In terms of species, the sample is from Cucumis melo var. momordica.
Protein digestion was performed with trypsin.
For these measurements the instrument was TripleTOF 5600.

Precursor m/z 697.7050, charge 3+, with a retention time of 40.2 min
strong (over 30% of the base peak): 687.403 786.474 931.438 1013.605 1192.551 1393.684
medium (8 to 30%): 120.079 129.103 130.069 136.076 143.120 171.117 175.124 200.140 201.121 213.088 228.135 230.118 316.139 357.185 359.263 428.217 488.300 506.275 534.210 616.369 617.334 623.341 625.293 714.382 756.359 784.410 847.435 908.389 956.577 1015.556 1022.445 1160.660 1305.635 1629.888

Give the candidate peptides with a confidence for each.
AVLNPM[+15.9949]AAM[+15.9949]FGGIVAQEVLK [confident, 99%]

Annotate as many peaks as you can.
y7 = 786.47, y6 = 687.40, y10 = 1013.61, b9 = 931.44, b12 = 1192.55, y11 = 1160.66, imm(F) = 120.08, y16^2 = 847.44, y9 = 956.58, y5 = 616.37, a2 = 143.12, b8 = 784.41, internal LN = 228.14, b6-NH3 = 625.29, y1-H2O = 129.10, internal LN-CO = 200.14, y4 = 488.30, y3 = 359.26, internal VAQE = 428.22, b13 = 1305.64

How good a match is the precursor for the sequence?
Calculated m/z: 697.7041; error: +1.3 ppm.

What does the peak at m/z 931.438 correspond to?
m/z 931.438 is b9: the first 9 residues (AVLNPMAAM), charge 1+.